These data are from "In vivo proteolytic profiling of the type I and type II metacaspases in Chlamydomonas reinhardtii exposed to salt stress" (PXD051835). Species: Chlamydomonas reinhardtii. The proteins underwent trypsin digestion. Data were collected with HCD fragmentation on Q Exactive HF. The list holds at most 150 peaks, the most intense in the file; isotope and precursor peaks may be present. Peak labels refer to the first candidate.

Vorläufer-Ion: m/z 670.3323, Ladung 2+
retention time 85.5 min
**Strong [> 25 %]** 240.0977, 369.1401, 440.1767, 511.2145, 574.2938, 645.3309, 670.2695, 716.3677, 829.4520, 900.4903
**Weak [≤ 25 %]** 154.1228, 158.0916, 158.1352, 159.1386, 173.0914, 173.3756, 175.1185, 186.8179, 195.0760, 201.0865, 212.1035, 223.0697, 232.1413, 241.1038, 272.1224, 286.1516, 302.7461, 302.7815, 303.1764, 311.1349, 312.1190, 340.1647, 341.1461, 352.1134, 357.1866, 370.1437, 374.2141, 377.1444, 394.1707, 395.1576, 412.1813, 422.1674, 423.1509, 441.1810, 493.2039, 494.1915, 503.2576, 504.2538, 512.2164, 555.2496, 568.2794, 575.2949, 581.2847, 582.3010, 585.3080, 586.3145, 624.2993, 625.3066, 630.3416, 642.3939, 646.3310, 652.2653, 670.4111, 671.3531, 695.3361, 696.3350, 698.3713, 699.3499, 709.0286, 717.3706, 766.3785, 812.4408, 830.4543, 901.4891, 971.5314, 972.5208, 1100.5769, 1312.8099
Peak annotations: 175.1185 [y1 +R]; 303.1764 [y2 +Q]; 374.2141 [y3 +A]; 503.2576 [y4 +E]; 574.2938 [y5 +A]; 645.3309 [y6 +A]; 716.3677 [y7 +A]; 829.4520 [y8 +L]; 900.4903 [y9 +A]; 971.5314 [y10 +A]; 1100.5769 [y11 +E]; 240.0977 [b2 +[Gln->pyro-Glu]-QQ]; 369.1401 [b3 +E]; 440.1767 [b4 +A]; 511.2145 [b5 +A]; 624.2993 [b6 +L]; 695.3361 [b7 +A]; 766.3785 [b8 +A]; 158.0916 [y1-17]; 286.1516 [y2-17]; 357.1866 [y3-17]; 223.0697 [b2-17]; 352.1134 [b3-17]; 422.1674 [b4-18]; 423.1509 [b4-17]; 493.2039 [b5-18]; 494.1915 [b5-17]; 212.1035 [a2]; 341.1461 [a3]; 412.1813 [a4]; 173.0914 [internal-EA-28]; 201.0865 [internal-EA]; 272.1224 [internal-EAA]; 241.1038 [b2 iso1]; 370.1437 [b3 iso1]; 441.1810 [b4 iso1]; 512.2164 [b5 iso1]; 575.2949 [y5 iso1]; 625.3066 [b6 iso1]; 646.3310 [y6 iso1]; 696.3350 [b7 iso1]; 717.3706 [y7 iso1]; 830.4543 [y8 iso1]; 901.4891 [y9 iso1]
Peptide matches:
1. [Gln->pyro-Glu]-QQEAALAAAEAQR - 0.99
Mods: cyclisation to pyroglutamate on the N-terminus | Molecular formula: C55H90N18O21 | Calculated mass: 1338.6528 Da | Error: -2.0 ppm | Explained intensity: 85% | Bond coverage: 11 of 12 | Stretches of unproven order: Q1-Q2